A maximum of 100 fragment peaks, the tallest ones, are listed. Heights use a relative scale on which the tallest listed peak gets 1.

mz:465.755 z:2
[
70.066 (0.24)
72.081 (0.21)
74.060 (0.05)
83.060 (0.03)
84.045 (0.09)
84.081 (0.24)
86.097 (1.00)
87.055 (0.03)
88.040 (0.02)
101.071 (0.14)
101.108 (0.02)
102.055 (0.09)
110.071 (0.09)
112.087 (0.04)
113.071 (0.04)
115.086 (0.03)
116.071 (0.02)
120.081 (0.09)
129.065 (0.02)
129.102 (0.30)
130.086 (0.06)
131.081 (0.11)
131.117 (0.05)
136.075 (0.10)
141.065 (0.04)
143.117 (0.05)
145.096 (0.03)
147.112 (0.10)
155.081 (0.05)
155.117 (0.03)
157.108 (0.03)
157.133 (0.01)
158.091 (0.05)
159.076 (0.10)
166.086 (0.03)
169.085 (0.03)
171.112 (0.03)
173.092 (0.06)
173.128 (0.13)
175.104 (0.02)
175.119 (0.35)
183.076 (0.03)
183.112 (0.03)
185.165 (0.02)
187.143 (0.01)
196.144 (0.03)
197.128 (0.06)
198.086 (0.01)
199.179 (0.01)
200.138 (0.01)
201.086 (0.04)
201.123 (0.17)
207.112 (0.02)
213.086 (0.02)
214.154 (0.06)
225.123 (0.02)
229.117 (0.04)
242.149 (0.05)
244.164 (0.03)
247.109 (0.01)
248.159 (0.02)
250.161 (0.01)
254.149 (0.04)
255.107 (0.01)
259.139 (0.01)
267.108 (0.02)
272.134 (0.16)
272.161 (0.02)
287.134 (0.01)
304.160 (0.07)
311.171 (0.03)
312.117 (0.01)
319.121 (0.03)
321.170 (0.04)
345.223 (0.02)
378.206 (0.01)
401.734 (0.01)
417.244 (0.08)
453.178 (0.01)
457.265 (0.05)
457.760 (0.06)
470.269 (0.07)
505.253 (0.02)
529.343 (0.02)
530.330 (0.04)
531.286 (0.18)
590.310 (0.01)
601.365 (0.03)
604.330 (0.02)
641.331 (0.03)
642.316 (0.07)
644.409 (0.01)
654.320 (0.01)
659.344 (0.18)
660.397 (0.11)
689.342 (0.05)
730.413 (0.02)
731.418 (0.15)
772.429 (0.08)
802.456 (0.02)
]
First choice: ASLQNLER
Confidence in the match: near certain, 99%
Could also be: n/a
Mods: none | Cleavages seen: 6 of 7 | Neutral mass: 929.495 Da | Residues whose order the peaks leave open: A1-S2
Fragment assignments: [(84.045, "Imm-E-H2O"), (86.097, "Imm-L/I"), (87.055, "Imm-N"), (101.071, "Imm-Q"), (102.055, "Imm-E"), (112.087, "Imm-R-NH3"), (131.081, "a2"), (141.065, "b2-H2O"), (157.108, "y1-H2O"), (158.091, "y1-NH3"), (159.076, "b2"), (175.119, "y1"), (244.164, "a3"), (254.149, "b3-H2O"), (272.161, "b3"), (287.134, "y2-NH3"), (304.160, "y2"), (321.170, "y5-H2O^2+"), (378.206, "y6-NH3^2+"), (417.244, "y3"), (531.286, "y4"), (641.331, "y5-H2O"), (642.316, "y5-NH3"), (659.344, "y5"), (772.429, "y6")]

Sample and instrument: The origin of the sample is Mus musculus. Sample conditions: strain: Pkd1 flox/flox; Pax8rtTA; TetOCre; material: primary kidney cell culture; extract: anti-Anks3 immunoprecipitate, 75 kDa gel band. enzyme=trypsin. Recorded on Q Exactive Plus.